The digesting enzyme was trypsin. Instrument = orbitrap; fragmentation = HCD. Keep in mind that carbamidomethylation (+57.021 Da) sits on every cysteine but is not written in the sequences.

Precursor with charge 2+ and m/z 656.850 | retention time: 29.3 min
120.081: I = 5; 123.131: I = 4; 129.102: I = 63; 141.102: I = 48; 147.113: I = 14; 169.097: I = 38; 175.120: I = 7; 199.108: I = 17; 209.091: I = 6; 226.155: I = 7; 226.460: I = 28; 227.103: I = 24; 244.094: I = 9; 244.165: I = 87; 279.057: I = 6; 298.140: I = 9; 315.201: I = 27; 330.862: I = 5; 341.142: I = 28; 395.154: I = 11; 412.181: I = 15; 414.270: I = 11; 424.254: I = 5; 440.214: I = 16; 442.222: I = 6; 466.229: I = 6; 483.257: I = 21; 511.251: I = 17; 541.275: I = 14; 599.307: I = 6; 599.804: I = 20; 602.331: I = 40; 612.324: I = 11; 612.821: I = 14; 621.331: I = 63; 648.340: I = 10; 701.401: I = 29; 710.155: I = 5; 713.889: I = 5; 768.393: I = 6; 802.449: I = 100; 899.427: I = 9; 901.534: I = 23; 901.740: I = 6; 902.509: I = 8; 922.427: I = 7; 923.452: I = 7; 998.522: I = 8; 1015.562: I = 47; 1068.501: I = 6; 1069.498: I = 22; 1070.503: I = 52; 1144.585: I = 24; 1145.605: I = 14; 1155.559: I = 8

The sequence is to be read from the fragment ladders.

The neutral mass of the precursor (m/z 656.850, 2+) is 1311.685 Da.

Reading from the C-terminal end, the y series starts at water plus a proton (19.018):
y1 147.113: +128.095 = K
y2 244.165: +97.052 = P
y3 315.201: +71.036 = A
y4 414.270: +99.069 = V
y6 602.331: +188.061 = possibly G + M, or S + T
y7 701.401: +99.070 = V
y8 802.449: +101.048 = T
y10 1015.562: +213.113 = possibly G + R, or N + V
From the final y ion to the full peptide (MH+): 297.13 = a gap that this step does not resolve

b ladder, read from the N-terminal end, beginning with a proton (1.007):
b2 169.097: +168.090 = possibly A + P
b3 298.140: +129.043 = E
b4 412.181: +114.041 = N
b5 511.251: +99.070 = V
b ion 768.393: +257.142 = possibly E + K, or R + T
b ion 899.427: +131.034 = M

Between the cleavages of b 768.393 and y 602.331, by the precursor mass: 57.02 = G

What the steps support is {168.090}ENVTVGMVAPK; they leave the rest open.

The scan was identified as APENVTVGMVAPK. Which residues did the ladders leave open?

Gap 168.090 -> AP (168.090)
The whole peptide comes to 1311.686 Da, against 1311.685 measured.

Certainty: 0.99
Explained peaks: y1-H2O (129.102); a2 (141.102); y1 (147.113); b2 (169.097); PE-CO internal (199.108); PE-H2O internal (209.091); y2-H2O (226.155); PE internal (227.103); EN internal (244.094); y2 (244.165); b3 (298.140); y3 (315.201); b4-NH3 (395.154); b4 (412.181); y4 (414.270); PENV internal (440.214); a5 (483.257); b5 (511.251); y6 (602.331); y12-H2O^2+ (612.324); y12-NH3^2+ (612.821); y12^2+ (621.331); parent-NH3^2+ (648.340); y7 (701.401); b8 (768.393); y8 (802.449); b9 (899.427); y10 (1015.562)